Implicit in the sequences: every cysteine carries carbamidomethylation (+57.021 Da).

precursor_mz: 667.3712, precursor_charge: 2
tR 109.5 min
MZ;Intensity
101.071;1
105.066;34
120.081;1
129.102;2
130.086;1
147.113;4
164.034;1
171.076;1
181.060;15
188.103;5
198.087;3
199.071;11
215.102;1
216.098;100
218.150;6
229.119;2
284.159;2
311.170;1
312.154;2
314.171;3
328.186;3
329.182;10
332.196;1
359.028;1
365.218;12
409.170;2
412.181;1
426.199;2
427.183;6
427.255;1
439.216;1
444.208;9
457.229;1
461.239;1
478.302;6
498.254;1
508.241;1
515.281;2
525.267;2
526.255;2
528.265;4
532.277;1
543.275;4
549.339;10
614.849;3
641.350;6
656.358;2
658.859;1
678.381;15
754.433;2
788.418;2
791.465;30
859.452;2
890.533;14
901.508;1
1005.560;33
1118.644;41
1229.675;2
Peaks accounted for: 101.071 [Q immonium], 120.081 [F immonium], 129.102 [y1-H2O], 130.086 [y1-NH3], 147.113 [y1], 188.103 [a2], 198.087 [b2-H2O], 199.071 [b2-NH3], 215.102 [internal DV], 216.098 [b2], 218.150 [y2], 229.119 [internal LD], 311.170 [b3-H2O], 312.154 [b3-NH3], 314.171 [internal LEA], 328.186 [internal LDV], 329.182 [b3], 332.196 [internal ALF], 365.218 [y3], 426.199 [b4-H2O], 427.183 [b4-NH3], 427.255 [internal LEAL], 444.208 [b4], 457.229 [internal DVLE], 461.239 [internal EALF], 478.302 [y4], 515.281 [a5], 525.267 [b5-H2O], 526.255 [b5-NH3], 543.275 [b5], 549.339 [y5], 614.849 [y11-H2O²⁺], 656.358 [b6], 658.859 [prec-NH3²⁺], 678.381 [y6], 791.465 [y7], 890.533 [y8], 1005.560 [y9], 1118.644 [y10], 1229.675 [y11-NH3]
Match: SQLDVLEALFAK (99%)
Modifications: none
Calculated mass: 1332.7289 Da
Precursor mass error: -0.8 ppm
Matched intensity: 82%
Backbone bonds with an ion: 10 of 11
Species: Homo sapiens
Neutral mass: 1332.728 Da
Residues whose order the peaks leave open: S1-Q2

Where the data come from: Sample source (organism): Homo sapiens. Sample details: strain: U2OS; treatment: hydroxyurea; time: 2 h; extract: His10-SUMO-2 conjugate purification (denaturing). Digestion: trypsin. Precursors were fragmented using HCD.